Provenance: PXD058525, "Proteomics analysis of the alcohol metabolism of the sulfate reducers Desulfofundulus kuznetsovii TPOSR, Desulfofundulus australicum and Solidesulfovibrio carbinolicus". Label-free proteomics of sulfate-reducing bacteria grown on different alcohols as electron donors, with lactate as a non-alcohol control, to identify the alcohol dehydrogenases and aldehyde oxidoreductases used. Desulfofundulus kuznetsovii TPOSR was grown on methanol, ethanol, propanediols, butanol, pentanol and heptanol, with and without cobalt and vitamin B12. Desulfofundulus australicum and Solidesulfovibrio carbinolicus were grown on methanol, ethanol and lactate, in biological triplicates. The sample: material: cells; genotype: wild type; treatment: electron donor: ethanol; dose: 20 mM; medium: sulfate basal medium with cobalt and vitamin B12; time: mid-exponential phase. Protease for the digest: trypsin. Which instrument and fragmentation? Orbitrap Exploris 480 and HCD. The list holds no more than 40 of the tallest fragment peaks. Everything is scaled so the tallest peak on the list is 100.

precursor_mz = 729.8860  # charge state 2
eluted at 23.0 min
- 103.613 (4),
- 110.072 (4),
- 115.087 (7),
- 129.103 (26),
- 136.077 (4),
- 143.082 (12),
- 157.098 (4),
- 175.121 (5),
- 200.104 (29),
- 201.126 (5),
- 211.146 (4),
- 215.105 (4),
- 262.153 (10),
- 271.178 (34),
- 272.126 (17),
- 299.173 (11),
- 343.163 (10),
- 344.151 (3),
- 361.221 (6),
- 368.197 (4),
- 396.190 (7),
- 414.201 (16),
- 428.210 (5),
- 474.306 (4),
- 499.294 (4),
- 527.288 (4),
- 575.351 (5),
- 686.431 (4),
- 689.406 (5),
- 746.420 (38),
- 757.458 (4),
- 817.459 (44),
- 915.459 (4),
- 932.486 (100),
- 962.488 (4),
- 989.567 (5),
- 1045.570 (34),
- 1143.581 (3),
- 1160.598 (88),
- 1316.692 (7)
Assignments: 115.09 (a2), 129.10 (GV-28 internal), 143.08 (b2), 157.10 (GV internal), 175.12 (y1), 200.10 (b3), 215.11 (VD internal), 262.15 (y2), 271.18 (a4), 272.13 (GVD internal), 299.17 (b4), 343.16 (AGVD internal), 361.22 (y3), 396.19 (b5-18), 414.20 (b5), 474.31 (y4), 499.29 (a6), 527.29 (b6), 575.35 (y5), 746.42 (y7), 817.46 (y8), 915.46 (y9-17), 932.49 (y9), 1045.57 (y10), 1143.58 (y11-17), 1160.60 (y11), 1316.69 (y13)
Leading candidate: AAGVDIDAGNTLVSR
Confidence: near certain, 99%
Mods: none; Chemical formula: C60H103N19O23; Precursor error: +6.9 ppm; Explained intensity: 91%; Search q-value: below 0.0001; From protein: Phosphoribosylformylglycinamidine cyclo-ligase (purM, A0A4P6HQ43); Precursor neutral mass: 1457.757 Da